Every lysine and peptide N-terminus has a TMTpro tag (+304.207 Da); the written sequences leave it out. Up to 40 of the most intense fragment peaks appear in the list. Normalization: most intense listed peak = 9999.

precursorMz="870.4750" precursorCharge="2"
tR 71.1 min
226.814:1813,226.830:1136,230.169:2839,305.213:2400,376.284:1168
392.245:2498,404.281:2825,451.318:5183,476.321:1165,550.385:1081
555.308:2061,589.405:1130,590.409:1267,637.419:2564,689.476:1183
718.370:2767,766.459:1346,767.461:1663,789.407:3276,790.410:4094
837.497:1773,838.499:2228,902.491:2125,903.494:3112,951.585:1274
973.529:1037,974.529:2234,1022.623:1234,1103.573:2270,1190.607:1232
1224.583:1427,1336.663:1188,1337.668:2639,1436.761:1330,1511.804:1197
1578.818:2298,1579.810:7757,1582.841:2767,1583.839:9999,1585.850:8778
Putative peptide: VLSQQEFMQVAR
Probability: 60%
Not ruled out: something else (prob. 40%)
Measured neutral mass: 1738.935 Da
Peak assignments:
305.213 intact tag
376.284 a1
404.281 b1
1336.663 y11
Likely co-fragmented peptide: SYYALAESVK (2+), giving y1 451.318, y2 550.385, b2 555.308, y3 637.419, b3 718.370, y4 766.459, b4 789.407, y5 837.497, b5 902.491, b6 973.529

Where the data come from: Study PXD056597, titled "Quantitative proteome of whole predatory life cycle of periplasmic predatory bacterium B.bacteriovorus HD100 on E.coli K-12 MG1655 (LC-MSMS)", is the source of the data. Species sampled: Bdellovibrio bacteriovorus HD100. Conditions of this sample: strain: HD100 and K-12 MG1655; material: cell pellet; genotype: wild type; medium: Ca/HEPES buffer. Digestion enzyme: trypsin. Mass spectrometer used: Orbitrap Fusion Lumos.